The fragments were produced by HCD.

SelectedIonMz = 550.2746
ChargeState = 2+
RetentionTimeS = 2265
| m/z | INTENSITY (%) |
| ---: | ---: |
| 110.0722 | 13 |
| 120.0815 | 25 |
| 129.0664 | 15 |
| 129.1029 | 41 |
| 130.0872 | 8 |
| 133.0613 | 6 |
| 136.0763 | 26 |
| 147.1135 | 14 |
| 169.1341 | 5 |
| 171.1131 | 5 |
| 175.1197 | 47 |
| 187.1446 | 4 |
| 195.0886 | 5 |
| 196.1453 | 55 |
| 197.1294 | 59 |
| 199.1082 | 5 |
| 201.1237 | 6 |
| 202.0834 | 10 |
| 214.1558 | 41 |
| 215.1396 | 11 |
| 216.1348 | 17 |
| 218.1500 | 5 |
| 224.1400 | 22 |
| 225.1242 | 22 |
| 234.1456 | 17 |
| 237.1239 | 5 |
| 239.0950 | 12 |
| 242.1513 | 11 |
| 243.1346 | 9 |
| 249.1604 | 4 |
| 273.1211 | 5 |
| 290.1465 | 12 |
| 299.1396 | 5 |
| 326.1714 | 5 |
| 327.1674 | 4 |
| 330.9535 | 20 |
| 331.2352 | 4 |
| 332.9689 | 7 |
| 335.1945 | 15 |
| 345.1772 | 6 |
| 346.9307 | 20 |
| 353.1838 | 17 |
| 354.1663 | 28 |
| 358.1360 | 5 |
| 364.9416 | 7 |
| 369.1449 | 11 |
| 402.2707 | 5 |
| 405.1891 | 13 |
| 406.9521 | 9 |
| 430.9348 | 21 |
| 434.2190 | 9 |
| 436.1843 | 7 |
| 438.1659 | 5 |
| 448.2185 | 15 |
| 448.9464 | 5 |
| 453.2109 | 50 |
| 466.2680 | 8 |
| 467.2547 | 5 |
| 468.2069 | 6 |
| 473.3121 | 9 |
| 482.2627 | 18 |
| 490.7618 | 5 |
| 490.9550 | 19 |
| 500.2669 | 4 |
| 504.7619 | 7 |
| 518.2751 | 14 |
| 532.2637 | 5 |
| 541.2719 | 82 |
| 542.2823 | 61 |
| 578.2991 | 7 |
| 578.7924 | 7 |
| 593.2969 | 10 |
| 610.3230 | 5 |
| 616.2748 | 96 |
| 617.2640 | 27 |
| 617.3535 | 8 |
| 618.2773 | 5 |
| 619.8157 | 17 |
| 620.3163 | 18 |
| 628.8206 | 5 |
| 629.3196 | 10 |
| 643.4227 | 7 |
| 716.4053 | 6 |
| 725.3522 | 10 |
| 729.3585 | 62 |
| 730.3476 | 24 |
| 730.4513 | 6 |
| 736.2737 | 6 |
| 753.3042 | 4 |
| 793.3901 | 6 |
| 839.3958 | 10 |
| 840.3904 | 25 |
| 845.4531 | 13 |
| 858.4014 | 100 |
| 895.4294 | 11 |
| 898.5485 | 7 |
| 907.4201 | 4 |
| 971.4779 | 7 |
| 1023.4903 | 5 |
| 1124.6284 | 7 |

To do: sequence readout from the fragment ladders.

Given a precursor m/z of 550.2746 and a charge of 2+, the neutral mass equals 1098.535 Da.

The y series is read from the C-terminus and starts from water plus a proton (19.018):
y1 175.1197: +156.1019 = R
y2 290.1465: +115.0268 = D
y3 453.2109: +163.0644 = Y
y4 616.2748: +163.0639 = Y
y5 729.3585: +113.0837 = L/I
y6 858.4014: +129.0429 = E
y7 971.4779: +113.0765 = L/I
From the last y ion up to MH+: 128.06 = Q

Match: QIELYYDR, calculated mass 1098.535 Da. Note that the steps do not separate L from I.

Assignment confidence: 99%
What each peak is:
- y1, 175.1197
- y2, 290.1465
- y3, 453.2109
- y4, 616.2748
- y5, 729.3585
- y6, 858.4014
- y7, 971.4779
- b2, 242.1513
- y2-NH3, 273.1211
- y3-NH3, 436.1843
- y6-H2O, 840.3904
- b2-H2O, 224.1400
- b2-NH3, 225.1242
- b3-H2O, 353.1838
- b3-NH3, 354.1663
- b4-H2O, 466.2680
- b4-NH3, 467.2547
- b7-H2O, 907.4201
- a2, 214.1558
- prec-H2O++, 541.2719
- internal IE-CO, 215.1396
- internal IE, 243.1346
- imm(Y), 136.0763